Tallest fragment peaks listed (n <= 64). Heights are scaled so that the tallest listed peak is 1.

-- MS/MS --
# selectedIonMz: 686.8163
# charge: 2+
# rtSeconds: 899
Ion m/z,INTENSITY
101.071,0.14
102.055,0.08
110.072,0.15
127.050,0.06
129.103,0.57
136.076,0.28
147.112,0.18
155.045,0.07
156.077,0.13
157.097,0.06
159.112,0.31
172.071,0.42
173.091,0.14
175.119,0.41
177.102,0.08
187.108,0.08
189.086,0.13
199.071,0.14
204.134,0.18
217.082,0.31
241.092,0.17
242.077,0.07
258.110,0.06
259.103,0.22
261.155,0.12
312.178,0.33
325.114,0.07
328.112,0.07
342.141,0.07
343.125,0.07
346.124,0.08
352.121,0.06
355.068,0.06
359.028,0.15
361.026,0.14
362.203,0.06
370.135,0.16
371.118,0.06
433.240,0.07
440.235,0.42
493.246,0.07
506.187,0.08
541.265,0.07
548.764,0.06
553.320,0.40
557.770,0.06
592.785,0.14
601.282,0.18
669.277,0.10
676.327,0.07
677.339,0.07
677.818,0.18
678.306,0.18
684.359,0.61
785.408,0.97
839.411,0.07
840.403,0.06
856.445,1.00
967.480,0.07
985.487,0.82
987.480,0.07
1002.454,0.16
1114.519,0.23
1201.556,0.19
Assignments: 101.071 (imm(Q)), 102.055 (imm(E)), 110.072 (imm(H)), 155.045 (b2-NH3), 172.071 (b2), 173.091 (internal AT), 175.119 (y1), 189.086 (internal SE-CO), 199.071 (internal SE-H2O), 217.082 (internal SE), 241.092 (b3-H2O), 242.077 (b3-NH3), 259.103 (b3), 312.178 (y2), 328.112 (internal SEE-H2O), 346.124 (internal SEE), 370.135 (b4-H2O), 371.118 (b4-NH3), 440.235 (y3), 493.246 (y8++), 548.764 (y9-H2O++), 553.320 (y4), 557.770 (y9++), 601.282 (y10++), 678.306 (precursor-NH3++), 684.359 (y5), 785.408 (y6), 839.411 (y7-NH3), 856.445 (y7), 967.480 (y8-H2O), 985.487 (y8), 1114.519 (y9), 1201.556 (y10)
Best match: GNSEEATMLQHR
Chance of being right: 0.99
Mods: none
Chemical formula: C54H89N19O21S
Precursor error: -1.5 ppm
Bond coverage: 10 of 11
Protein: Utrophin (UTRN, P46939)
Protein positions: 2521-2532
Protein's organism: Homo sapiens
Order not shown by the fragments: G1-N2

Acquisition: Organism(s): Homo sapiens. Conditions of this sample: run type: fraction series; strain: Hep3B; material: cells; health: hepatocellular carcinoma; method: Q Exactive, data-dependent LC-MS/MS; fraction: fraction 18. The fragmentation method was HCD.